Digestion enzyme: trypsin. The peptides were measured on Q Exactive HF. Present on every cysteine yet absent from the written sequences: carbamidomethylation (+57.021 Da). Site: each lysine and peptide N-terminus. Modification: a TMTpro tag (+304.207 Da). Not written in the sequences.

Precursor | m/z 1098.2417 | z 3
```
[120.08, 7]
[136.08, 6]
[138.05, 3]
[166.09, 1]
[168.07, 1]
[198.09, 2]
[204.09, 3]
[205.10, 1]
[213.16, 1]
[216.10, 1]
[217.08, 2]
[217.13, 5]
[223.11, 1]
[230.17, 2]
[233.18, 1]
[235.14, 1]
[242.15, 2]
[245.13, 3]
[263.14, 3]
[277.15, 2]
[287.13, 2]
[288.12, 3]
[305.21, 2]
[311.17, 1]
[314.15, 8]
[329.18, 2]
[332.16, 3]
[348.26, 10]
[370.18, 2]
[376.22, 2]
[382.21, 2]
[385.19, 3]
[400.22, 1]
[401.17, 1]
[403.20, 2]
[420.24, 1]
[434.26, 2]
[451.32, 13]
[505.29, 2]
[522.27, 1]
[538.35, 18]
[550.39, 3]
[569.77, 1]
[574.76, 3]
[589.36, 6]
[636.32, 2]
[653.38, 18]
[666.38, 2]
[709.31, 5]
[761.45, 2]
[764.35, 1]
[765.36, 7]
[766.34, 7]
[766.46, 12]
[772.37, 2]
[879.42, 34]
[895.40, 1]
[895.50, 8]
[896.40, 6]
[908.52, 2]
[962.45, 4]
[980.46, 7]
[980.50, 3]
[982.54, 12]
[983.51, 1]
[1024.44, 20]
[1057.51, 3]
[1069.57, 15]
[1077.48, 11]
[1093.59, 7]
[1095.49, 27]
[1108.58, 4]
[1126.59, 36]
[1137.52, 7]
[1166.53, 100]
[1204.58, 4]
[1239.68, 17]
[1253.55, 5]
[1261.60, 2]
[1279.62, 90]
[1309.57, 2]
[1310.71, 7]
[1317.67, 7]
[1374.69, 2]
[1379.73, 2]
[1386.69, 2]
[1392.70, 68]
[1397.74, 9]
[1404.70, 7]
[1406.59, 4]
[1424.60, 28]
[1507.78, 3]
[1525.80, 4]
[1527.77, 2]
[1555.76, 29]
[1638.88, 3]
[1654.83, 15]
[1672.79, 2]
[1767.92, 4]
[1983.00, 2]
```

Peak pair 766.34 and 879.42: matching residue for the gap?
The residue matching the gap of 113.08 is leucine or isoleucine (L/I), residue mass 113.08.

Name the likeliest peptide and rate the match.
ECDGLTDALLYVIQSALGSSEIDSK, probability 0.99

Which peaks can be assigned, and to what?
1166.53 -> b8, 1279.62 -> b9, 1392.70 -> b10, 1126.59 -> y8, 879.42 -> b5, 1555.76 -> b11, 1095.49 -> b7, 538.35 -> y2, 653.38 -> y3, 1239.68 -> y9, 1069.57 -> y7, 1654.83 -> b12, 451.32 -> y1, 982.54 -> y6, 766.46 -> y4, 1077.48 -> b7-18, 1397.74 -> y11, 895.50 -> y5, 766.34 -> b4, 980.46 -> b6, 1310.71 -> y10, 136.08 -> Y immonium, 709.31 -> b3, 1108.58 -> y8-18, 1767.92 -> b13, 962.45 -> b6-18, 1525.80 -> y12, 288.12 -> internal TDA, 263.14 -> internal YV, 1507.78 -> y12-18, 1638.88 -> y13, 242.15 -> internal IQ, 1261.60 -> b9-18, 376.22 -> internal LYV, 305.21 -> intact tag, 277.15 -> internal LY, 434.26 -> b1, 1379.73 -> y11-18, 198.09 -> internal QS-18, 329.18 -> internal IQS, 287.13 -> internal QSA, 217.08 -> internal TD, 1527.77 -> a11, 1374.69 -> b10-18, 1983.00 -> b15, 235.14 -> internal YV-28, 311.17 -> internal IQS-18, 400.22 -> internal IQSA, 213.16 -> internal VI, 216.10 -> internal QS

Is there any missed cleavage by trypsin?
Missed cleavages: none.

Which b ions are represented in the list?
b1, b3, b4, b5, b6, b7, b8, b9, b10, b11, b12, b13 and b15.

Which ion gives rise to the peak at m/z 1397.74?
The ion y11 accounts for m/z 1397.74: the last 11 residues (SALGSSEIDSK), charge 1+.